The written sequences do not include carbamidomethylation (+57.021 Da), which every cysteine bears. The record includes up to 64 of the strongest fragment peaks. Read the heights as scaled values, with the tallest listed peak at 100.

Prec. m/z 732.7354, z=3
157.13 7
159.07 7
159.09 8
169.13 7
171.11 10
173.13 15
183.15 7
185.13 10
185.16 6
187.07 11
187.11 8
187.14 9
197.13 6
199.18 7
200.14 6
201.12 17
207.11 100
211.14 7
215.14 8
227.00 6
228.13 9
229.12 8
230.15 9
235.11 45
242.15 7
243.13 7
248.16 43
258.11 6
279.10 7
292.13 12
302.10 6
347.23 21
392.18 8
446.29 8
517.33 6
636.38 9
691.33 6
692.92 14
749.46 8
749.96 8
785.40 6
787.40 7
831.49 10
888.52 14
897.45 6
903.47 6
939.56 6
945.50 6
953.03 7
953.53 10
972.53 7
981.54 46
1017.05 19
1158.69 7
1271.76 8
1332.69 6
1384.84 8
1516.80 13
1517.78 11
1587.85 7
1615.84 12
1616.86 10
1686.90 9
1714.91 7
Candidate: YAGEDYLILSARDVLAVVTK
ID confidence: confident, 99%
Could also be: none
Precursor error: +0.3 ppm; Bond coverage: 12 of 19; Measured neutral mass: 2195.184 Da; Specificity: one end was not made by the enzyme; Residues the ladder does not order: D5-Y6, S10-L15, T19-K20
Fragment assignments: 157.13 (internal LA-CO); 159.07 (internal SA); 171.11 (internal AV); 173.13 (internal LS-CO); 185.13 (internal LA); 187.07 (internal GE); 201.12 (internal LS); 207.11 (a2); 215.14 (y4-NH3++); 230.15 (y2-H2O); 235.11 (b2); 248.16 (y2); 258.11 (internal AGE); 279.10 (internal DY); 292.13 (b3); 302.10 (internal GED); 347.23 (y3); 392.18 (internal DYL); 446.29 (y4); 517.33 (y5); 636.38 (y12++); 692.92 (y13++); 749.46 (y14++); 749.96 (y14++ M+1); 888.52 (y16++); 953.03 (y17++); 953.53 (y17++ M+1); 972.53 (y18-H2O++); 981.54 (y18++); 1017.05 (y19++); 1158.69 (y11); 1271.76 (y12); 1384.84 (y13)

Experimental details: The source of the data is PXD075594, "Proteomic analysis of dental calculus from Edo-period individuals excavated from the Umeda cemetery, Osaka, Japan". Sample details: organism: Homo sapiens; material: dental calculus (archaeological). The enzyme used for digestion was trypsin. Setup: Q Exactive Plus, HCD.